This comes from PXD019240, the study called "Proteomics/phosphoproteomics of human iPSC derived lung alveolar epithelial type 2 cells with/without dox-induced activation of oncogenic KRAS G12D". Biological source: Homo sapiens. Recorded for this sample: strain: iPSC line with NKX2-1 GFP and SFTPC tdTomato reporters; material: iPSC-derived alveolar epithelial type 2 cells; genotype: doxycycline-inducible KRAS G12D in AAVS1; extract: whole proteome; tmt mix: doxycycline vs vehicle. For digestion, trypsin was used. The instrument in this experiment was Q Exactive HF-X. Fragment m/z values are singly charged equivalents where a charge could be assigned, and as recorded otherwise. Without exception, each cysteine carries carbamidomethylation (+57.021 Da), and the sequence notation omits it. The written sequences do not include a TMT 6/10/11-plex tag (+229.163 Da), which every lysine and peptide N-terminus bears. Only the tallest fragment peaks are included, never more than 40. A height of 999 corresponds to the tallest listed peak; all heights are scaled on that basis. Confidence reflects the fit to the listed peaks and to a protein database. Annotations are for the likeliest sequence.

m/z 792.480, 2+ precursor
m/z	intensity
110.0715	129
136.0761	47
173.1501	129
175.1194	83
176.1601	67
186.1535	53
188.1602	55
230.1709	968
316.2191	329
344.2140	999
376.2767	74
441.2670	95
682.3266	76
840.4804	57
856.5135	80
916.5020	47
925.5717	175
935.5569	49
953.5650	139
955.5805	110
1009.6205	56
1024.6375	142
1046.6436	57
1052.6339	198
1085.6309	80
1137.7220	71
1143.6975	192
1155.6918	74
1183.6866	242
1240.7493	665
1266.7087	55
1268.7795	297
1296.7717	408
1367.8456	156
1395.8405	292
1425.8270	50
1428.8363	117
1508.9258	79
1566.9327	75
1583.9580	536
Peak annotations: 1046.6436 = y9, 1143.6975 = y10, 1240.7493 = y11, 344.2140 = b1, 441.2670 = b2, 1009.6205 = b6, 1183.6866 = b8, 1296.7717 = b9, 1395.8405 = b10, 1508.9258 = b11, 316.2191 = a1, 1155.6918 = a8, 1268.7795 = a9, 1367.8456 = a10, 1583.9580 = precursor, 230.1709 = whole tag
Rank 1: NPPGGKSSLVLG (secure)
Modified residues: only the fixed ones; Chemical formula: C65[13C]8H124N16[15N]2O20; Cleavages seen: 8 of 11; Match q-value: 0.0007; Organism: Homo sapiens